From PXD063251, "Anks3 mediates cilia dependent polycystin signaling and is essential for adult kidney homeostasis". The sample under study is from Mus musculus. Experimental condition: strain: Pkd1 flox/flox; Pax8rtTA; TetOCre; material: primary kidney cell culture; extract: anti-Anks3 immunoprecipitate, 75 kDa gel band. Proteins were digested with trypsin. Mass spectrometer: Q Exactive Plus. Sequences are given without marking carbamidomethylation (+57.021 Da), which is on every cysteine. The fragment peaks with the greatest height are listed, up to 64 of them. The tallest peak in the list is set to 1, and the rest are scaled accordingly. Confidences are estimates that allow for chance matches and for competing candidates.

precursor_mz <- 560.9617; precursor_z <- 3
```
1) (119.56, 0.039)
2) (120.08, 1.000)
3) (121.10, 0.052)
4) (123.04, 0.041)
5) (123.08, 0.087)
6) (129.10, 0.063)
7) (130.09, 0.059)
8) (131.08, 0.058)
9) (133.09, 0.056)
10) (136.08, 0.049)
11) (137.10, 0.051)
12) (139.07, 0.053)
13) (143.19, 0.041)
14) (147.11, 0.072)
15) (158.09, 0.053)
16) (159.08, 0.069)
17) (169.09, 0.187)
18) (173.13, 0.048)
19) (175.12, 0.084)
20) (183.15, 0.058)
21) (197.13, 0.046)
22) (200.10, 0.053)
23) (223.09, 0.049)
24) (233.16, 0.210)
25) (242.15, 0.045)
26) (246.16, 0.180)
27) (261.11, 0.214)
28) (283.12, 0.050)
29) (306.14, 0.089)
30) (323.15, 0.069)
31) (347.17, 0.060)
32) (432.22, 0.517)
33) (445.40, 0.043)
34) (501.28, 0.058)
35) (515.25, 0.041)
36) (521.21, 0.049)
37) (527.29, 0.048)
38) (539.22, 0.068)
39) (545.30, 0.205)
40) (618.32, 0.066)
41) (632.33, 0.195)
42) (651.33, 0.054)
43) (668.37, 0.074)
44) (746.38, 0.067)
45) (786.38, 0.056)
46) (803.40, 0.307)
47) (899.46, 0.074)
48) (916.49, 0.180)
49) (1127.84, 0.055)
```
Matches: {"SAFLQAFLGNSLGEAR": 0.99}
Theoretical neutral mass: 1679.8631 Da | Precursor mass error: +0.1 ppm | Matched intensity: 63% | Backbone bonds with an ion: 11 of 15 | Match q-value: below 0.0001 | Precursor neutral mass: 1679.863 Da | Stretches of unproven order: S1-A2, L4-A6, G13-E14
Peaks accounted for: immonium F at 120.08, a2+ at 131.08, y1-NH3+ at 158.09, b2+ at 159.08, y1+ at 175.12, QA internal at 200.10, LQ internal at 242.15, y2+ at 246.16, b3+ at 306.14, QAF internal at 347.17, y4+ at 432.22, y5-H2O+ at 527.29, y5+ at 545.30, b6+ at 618.32, y6+ at 632.33, y7+ at 746.38, y8-NH3+ at 786.38, y8+ at 803.40, y9-NH3+ at 899.46, y9+ at 916.49